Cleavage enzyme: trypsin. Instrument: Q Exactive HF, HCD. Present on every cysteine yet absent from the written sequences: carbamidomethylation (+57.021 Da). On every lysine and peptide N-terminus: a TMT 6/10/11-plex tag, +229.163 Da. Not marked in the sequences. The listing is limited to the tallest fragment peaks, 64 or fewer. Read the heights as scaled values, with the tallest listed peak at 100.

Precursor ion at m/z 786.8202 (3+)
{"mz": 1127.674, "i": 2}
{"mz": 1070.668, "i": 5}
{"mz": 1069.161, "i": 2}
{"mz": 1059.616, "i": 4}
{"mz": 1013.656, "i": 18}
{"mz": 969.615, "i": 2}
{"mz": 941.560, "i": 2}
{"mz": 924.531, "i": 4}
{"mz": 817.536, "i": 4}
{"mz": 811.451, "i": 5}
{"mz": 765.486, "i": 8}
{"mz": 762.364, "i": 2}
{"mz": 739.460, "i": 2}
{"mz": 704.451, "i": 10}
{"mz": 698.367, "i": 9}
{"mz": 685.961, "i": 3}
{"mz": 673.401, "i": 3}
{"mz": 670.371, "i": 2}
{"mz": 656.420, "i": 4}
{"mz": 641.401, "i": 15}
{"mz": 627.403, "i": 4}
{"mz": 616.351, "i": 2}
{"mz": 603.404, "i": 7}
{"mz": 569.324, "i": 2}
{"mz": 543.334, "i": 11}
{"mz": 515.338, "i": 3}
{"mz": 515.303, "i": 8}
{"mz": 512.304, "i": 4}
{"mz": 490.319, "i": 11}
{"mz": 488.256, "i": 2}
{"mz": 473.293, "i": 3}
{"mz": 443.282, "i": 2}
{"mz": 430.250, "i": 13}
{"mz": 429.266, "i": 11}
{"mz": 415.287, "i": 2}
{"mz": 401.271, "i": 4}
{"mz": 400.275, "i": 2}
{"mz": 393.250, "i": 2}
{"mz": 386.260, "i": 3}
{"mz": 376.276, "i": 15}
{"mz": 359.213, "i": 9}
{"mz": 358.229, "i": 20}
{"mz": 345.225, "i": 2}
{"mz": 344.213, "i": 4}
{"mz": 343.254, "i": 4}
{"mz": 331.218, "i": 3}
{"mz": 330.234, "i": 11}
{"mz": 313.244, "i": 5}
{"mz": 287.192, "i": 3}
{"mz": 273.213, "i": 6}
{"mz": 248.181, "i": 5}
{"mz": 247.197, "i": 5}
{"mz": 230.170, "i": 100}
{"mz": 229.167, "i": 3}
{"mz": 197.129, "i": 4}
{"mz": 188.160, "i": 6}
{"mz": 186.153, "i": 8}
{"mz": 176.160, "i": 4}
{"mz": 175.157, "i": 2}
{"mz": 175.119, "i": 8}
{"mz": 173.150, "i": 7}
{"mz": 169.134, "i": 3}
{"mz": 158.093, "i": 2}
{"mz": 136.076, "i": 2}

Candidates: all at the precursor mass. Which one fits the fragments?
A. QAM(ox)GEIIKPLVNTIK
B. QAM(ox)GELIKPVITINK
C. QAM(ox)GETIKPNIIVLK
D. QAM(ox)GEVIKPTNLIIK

B, i.e. QAM(ox)GELIKPVITINK.

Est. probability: 0.99
Explained peaks:
- cleaved tag, 230.170
- b1, 358.229
- y7, 1013.656
- y1, 376.276
- y2, 490.319
- a1, 330.234
- b2, 429.266
- y4, 704.451
- b5-CH4SO, 698.367
- prec-CH4SO+++, 765.486
- y3, 603.404
- b6-CH4SO, 811.451
- y5, 817.536
- b7-CH4SO, 924.531
- b3-CH4SO, 512.304
- y4-NH3++, 344.213
- a2, 401.271
- y8++, 685.961
- y2-NH3, 473.293
- b8++, 673.401
- b4-CH4SO, 569.324
- b5, 762.364